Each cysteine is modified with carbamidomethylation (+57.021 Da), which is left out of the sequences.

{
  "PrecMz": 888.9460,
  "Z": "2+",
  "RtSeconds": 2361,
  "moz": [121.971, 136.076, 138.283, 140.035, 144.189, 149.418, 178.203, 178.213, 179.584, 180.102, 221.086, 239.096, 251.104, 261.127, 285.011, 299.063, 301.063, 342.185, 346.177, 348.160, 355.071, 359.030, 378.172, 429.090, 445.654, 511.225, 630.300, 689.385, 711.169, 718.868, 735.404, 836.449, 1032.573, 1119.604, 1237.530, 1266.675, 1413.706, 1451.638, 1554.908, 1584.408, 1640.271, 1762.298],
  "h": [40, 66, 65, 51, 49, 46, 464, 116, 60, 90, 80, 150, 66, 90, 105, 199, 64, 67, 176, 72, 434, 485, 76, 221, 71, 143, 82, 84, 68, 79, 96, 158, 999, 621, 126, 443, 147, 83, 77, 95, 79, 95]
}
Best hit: YSLM[+15.9949]FSPVTSLTTASR, probability 0.90
Modifications: oxidation on M4
Calculated mass: 1775.8764 Da
Explained intensity: 45%
Bonds covered: 7 of 15
From protein: Histone-lysine N-methyltransferase SETD5 (SETD5, Q9C0A6)
Protein positions: 885-900
Observed mass: 1775.877 Da
Peak identities:
y7: 735.40
y8: 836.45
y10: 1032.57
y11: 1119.60
y12: 1266.68
y13: 1413.71
b2: 251.10
b4: 511.23
b3-H2O: 346.18
int LM[+15.9949]: 261.13
int SLM[+15.9949]: 348.16
imm Y: 136.08

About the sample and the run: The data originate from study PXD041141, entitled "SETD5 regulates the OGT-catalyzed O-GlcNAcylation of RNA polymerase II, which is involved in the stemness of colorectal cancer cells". The sample was sourced from Homo sapiens. The study asks how SETD5 drives stemness of colorectal cancer cells and whether it mediates OGT-catalyzed O-GlcNAcylation of RNA polymerase II. For mass spectrometry, Flag-tagged SETD5 was expressed in HEK293T cells together with OGT under OGA inhibitor (Thiamet-G) treatment, immunoprecipitated, and gel-digested to map its O-GlcNAcylation sites. Anti-FLAG immunoprecipitation of SETD5, SDS-PAGE band excision, in-gel tryptic digestion; nanoLC C18 on an Orbitrap Fusion Lumos with HCD and oxonium-ion-triggered EThcD, data-dependent acquisition. Conditions of this sample: material: cells; genotype: overexpression of Flag-tagged SETD5 and OGT; treatment: Thiamet-G (OGA inhibitor); extract: anti-FLAG immunoprecipitation, SETD5 gel band in-gel tryptic digest. The proteins underwent trypsin digestion. Instrument = Orbitrap Fusion Lumos; fragmentation = HCD.